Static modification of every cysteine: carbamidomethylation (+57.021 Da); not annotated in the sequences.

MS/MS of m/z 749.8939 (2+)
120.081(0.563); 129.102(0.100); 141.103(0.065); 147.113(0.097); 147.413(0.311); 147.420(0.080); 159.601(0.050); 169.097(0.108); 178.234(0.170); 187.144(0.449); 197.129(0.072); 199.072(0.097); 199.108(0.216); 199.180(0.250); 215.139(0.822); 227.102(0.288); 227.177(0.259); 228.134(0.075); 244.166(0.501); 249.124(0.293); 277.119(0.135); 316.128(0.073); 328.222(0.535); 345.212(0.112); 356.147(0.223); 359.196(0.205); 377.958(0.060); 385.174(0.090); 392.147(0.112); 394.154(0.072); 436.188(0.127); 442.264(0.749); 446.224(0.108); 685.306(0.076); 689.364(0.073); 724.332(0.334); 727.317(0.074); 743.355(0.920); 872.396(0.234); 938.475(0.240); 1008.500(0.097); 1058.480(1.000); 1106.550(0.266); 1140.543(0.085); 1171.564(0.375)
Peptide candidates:
1) TLIIWEPEASPDK (prob. 0.98)
Formula: C69H107N15O22 | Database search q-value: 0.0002 | Protein's organism: Trichoplusia ni | Measured neutral mass: 1497.773 Da
Matched peaks: 1058.480 y9, 743.355 y7, 215.139 b2, 328.222 b3, 187.144 a2, 1171.564 y10, 227.102 int(EP), 227.177 int(LI), 199.180 int(LI-28), 872.396 y8, 356.147 int(EPE), 199.108 int(EP-28), 359.196 y3, 446.224 y4, 129.102 y1-18, 147.113 y1, 385.174 int(PEAS), 316.128 int(WE), 197.129 b2-18

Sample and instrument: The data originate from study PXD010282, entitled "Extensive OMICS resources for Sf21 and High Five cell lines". The study covers Spodoptera frugiperda and Trichoplusia ni. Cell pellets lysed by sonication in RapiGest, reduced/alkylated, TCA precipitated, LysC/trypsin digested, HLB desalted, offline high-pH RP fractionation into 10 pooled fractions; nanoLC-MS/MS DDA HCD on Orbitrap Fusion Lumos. Conditions of this sample: strain: High Five; material: cells; extract: tryptic peptides, high pH reversed-phase prefractionated; method: MaxQuant Andromeda peak list, HCD FTMS. Digestion: trypsin. Fragments with a clear isotope pattern were recalculated as singly charged ions.